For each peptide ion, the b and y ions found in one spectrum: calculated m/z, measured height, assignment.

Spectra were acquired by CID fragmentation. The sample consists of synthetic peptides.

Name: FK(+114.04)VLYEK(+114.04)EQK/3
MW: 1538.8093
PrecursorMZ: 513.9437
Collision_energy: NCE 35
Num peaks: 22
147.113 30 y1
275.171 220 y2
301.687 20 b4++
323.680 240 y4++
383.218 130 b5++
388.201 140 y5++
390.214 210 b2
404.214 240 y3
447.740 280 b6++
469.733 440 y6++
489.282 649 b3
526.275 90 y7++
568.809 460 b7++
575.809 370 y8++
602.366 999 b4
633.330 420 b8++
646.352 909 y4
697.359 959 b9++
765.429 599 b5
775.394 430 y5
894.472 260 b6
938.458 100 y6

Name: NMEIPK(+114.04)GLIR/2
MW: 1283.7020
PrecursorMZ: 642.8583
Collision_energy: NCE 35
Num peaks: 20
246.091 170 b2
288.203 30 y2
375.133 390 b3
399.253 170 y6++
401.287 20 y3
414.208 10 b6++
455.795 130 y7++
458.309 40 y4
488.217 340 b4
499.260 70 b8++
520.317 110 y8++
585.270 170 b5
585.837 270 y9++
700.446 80 y5
797.499 999 y6
884.429 30 b7
910.583 180 y7
997.514 10 b8
1039.626 130 y8
1110.598 50 b9

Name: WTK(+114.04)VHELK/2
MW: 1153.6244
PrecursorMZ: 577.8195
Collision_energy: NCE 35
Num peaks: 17
260.197 679 y2
288.134 150 b2
313.187 10 y5++
389.239 280 y3
434.256 390 y6++
448.225 60 b6++
484.780 500 y7++
504.767 480 b7++
526.298 889 y4
530.272 350 b3
625.367 769 y5
629.341 340 b4
766.399 410 b5
867.505 999 y6
895.442 709 b6
968.552 300 y7
1008.526 500 b7

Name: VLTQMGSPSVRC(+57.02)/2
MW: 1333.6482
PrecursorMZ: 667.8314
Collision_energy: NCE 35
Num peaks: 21
213.160 50 b2
314.207 50 b3
335.150 230 y2
434.218 40 y3
442.266 60 b4
511.231 80 y9++
521.250 30 y4
561.755 579 y10++
573.307 320 b5
578.811 70 b11++
618.303 999 y5
630.328 100 b6
705.335 270 y6
717.360 190 b7
762.356 989 y7
893.397 390 y8
901.445 10 b9
1000.513 80 b10
1021.455 90 y9
1122.503 110 y10
1156.614 80 b11

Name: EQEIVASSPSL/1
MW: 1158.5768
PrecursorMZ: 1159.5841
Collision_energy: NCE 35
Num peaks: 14
387.151 20 b3
403.219 30 y4
490.251 20 y5
500.235 50 b4
561.288 140 y6
599.304 140 b5
660.356 180 y7
670.341 300 b6
757.373 260 b7
773.440 90 y8
844.405 999 b8
902.483 30 y9
941.457 110 b9
1028.490 220 b10

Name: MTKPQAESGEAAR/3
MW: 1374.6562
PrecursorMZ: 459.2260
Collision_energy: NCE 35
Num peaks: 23
175.119 30 y1
233.095 75 b2
246.156 15 y2
295.648 89 y6++
317.193 104 y3
329.173 45 b6++
361.190 15 b3
393.694 179 b7++
437.210 15 b8++
446.236 89 y4
465.721 30 b9++
503.257 179 y5
508.244 75 y10++
530.242 45 b10++
565.761 15 b11++
572.291 328 y11++
586.302 45 b5
590.289 283 y6
601.280 119 b12++
622.815 999 y12++
657.339 45 b6
719.332 30 y7
786.381 30 b7

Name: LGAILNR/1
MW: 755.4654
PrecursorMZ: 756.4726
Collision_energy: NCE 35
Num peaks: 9
242.150 500 b3
289.162 140 y2
355.234 999 b4
402.246 230 y3
468.318 400 b5
515.330 140 y4
582.361 140 b6
586.367 250 y5
643.389 170 y6

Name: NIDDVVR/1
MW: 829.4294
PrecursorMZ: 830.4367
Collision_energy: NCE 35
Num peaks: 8
274.187 50 y2
373.256 450 y3
458.188 90 b4
488.283 999 y4
557.257 100 b5
603.310 150 y5
656.325 40 b6
716.394 130 y6

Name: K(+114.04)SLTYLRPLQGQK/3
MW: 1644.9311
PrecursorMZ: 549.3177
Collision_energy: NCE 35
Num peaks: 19
330.177 40 b2
332.193 20 y3
413.748 40 y7++
443.261 50 b3
460.251 30 y4
470.290 50 y8++
488.782 60 b7++
551.822 30 y9++
593.851 30 b9++
602.346 260 y10++
657.880 30 b10++
658.888 999 y11++
670.388 90 y6
686.391 30 b11++
702.404 659 y12++
707.372 120 b5
750.420 110 b12++
820.456 10 b6
976.557 10 b7

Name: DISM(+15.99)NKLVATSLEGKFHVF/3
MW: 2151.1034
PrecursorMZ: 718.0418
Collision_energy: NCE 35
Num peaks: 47
229.118 21 b2
265.155 54 y2
316.150 11 b3
353.165 21 b6++
367.703 32 y6++
402.214 43 y3
409.707 32 b7++
432.224 32 y7++
459.242 118 b8++
463.186 21 b4
488.766 64 y8++
494.760 43 b9++
532.282 43 y9++
545.284 54 b10++
549.282 64 y4
577.229 64 b5
582.806 86 y10++
588.800 32 b11++
618.325 97 y11++
645.342 75 b12++
667.859 54 y12++
677.377 150 y5
705.324 258 b6
709.863 268 b13++
724.401 11 y13++
734.398 204 y6
738.374 11 b14++
788.448 54 y14++
802.422 75 b15++
818.408 86 b7
845.470 150 y15++
863.441 655 y7
875.956 365 b16++
917.476 140 b8
918.987 97 y16++
944.485 999 b17++
962.503 215 y17++
976.525 150 y8
988.513 107 b9
994.019 86 b18++
1019.046 11 y18++
1063.557 75 y9
1089.561 54 b10
1164.605 32 y10
1176.593 32 b11
1235.642 21 y11
1289.677 11 b12

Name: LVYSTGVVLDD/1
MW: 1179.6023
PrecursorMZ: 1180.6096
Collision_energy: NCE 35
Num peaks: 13
463.255 30 b4
560.293 20 y5
564.303 40 b5
617.314 60 y6
621.324 190 b6
718.362 140 y7
720.393 619 b7
805.394 190 y8
819.461 999 b8
932.545 889 b9
968.457 440 y9
1047.572 819 b10
1067.526 40 y10